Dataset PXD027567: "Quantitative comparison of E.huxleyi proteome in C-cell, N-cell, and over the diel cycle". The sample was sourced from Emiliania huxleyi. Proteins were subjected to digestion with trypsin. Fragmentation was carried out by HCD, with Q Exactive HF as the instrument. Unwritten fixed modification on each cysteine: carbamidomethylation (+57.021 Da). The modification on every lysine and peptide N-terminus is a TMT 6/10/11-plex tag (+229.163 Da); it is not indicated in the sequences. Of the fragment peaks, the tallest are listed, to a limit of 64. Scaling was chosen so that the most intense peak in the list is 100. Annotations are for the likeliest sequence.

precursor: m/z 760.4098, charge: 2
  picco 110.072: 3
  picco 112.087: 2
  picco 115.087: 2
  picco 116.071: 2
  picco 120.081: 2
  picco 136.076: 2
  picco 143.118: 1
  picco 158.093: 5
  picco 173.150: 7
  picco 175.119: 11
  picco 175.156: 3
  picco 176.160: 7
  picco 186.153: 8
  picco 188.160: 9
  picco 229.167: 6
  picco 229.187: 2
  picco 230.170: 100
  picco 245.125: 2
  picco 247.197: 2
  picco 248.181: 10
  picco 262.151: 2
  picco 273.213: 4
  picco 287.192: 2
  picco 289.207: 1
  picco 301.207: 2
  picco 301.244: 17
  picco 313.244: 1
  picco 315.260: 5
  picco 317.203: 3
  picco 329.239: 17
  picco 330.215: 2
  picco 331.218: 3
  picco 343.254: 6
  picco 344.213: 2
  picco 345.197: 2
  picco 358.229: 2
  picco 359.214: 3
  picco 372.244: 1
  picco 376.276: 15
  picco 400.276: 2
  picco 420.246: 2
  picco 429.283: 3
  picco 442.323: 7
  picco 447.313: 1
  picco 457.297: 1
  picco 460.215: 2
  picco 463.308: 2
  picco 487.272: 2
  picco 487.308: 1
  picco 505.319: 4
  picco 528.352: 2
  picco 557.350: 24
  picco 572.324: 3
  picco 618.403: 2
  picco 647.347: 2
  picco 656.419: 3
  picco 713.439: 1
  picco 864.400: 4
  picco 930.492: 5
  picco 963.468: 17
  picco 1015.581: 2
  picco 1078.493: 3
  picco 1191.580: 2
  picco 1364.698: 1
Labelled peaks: y(1) at 175.119 | y(2) at 262.151 | y(7) at 647.347 | y(9) at 864.400 | y(10) at 963.468 | y(11) at 1078.493 | y(12) at 1191.580 | b(1) at 329.239 | b(2) at 442.323 | b(3) at 557.350 | b(4) at 656.419 | b(5) at 713.439 | b(7) at 930.492 | y(1)-NH3 at 158.093 | y(2)-NH3 at 245.125 | y(5)-NH3 at 460.215 | a(1) at 301.244 | Imm-R-NH3 at 112.087 | whole tag at 230.170
Best hit: VLDVGCGIGGTSR (confidence 0.99)
Monoisotopic mass: 1518.8027 Da | Precursor mass error: +1.5 ppm | Matched intensity: 60% | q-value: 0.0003